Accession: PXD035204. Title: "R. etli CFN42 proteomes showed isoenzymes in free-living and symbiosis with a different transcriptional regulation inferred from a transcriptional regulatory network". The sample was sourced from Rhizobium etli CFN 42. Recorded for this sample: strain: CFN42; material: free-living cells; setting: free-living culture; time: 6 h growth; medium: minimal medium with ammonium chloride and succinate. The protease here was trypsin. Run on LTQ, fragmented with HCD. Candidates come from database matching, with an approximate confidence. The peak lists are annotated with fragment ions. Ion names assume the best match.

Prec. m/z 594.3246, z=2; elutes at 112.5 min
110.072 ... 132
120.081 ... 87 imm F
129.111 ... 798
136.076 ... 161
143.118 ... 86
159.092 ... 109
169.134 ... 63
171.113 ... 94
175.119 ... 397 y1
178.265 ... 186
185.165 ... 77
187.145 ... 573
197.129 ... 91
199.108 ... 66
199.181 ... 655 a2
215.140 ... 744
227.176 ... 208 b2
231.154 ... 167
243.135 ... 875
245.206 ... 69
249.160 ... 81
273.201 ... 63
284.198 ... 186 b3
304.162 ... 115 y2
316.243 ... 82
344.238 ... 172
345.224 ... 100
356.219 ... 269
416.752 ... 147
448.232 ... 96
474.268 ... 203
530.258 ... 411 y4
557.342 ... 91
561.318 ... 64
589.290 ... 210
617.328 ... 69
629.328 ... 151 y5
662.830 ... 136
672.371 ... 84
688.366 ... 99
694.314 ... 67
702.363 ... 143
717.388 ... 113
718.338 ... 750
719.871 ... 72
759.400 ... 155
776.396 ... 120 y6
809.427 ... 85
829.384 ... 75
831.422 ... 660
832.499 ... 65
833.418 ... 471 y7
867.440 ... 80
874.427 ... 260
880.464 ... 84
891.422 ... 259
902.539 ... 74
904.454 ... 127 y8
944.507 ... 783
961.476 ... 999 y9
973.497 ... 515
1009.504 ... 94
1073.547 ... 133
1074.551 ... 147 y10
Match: LLGAGFVPEER
Confidence: 0.99
Calculated monoisotopic mass: 1186.6346 Da; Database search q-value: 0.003; Protein: Probable sugar ABC transporter, ATP-binding protein (RHE_CH02081, Q2K8H1)
Likely also present: LELIEDEGLR (2+), giving 243.135 (b2), 345.224 (y3), 356.219 (b3), 474.268 (y4), 718.338 (y6), 831.422 (y7), 944.507 (y8), 1073.547 (y9)